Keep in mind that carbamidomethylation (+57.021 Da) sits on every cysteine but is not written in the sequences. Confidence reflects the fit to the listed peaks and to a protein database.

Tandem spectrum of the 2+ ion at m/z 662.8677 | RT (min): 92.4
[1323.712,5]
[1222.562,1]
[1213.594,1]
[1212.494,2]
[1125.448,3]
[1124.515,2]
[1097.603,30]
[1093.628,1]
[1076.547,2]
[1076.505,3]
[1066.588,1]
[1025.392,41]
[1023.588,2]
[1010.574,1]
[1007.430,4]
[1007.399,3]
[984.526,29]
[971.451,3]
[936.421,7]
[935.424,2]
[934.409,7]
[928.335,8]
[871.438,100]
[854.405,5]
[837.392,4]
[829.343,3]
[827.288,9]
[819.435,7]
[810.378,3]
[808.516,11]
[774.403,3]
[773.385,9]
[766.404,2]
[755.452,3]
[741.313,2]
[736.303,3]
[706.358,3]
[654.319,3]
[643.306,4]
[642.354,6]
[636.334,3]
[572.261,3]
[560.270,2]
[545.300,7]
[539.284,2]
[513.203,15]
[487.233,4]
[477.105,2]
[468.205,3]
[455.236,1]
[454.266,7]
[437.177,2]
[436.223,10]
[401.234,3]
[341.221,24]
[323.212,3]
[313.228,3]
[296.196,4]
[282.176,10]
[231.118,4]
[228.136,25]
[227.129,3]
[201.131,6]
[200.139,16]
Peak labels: y4+ (545.300); y7+ +PND (871.438); y7++ (436.223); y8+ +L (984.526); y9+ +L (1097.603); b2+ +NI (228.136); b3+ +L (341.221); y5-NH3+ (643.306); y7-NH3+ (854.405); b3-H2O+ (323.212); a2+ (200.139); a3+ (313.228)
Call: NILLPNDQLER [90%]
Mods: none | Monoisotopic mass: 1323.7147 Da | Share of listed intensity explained: 51% | Bonds covered: 4 of 10 | Species: Xenopus laevis | Residues the ladder does not order: N1-I2, P5-D7, Q8-R11

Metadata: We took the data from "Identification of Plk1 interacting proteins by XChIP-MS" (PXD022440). Sample: Xenopus laevis. Protease: trypsin. Measurements were performed with TripleTOF 4600 as the instrument.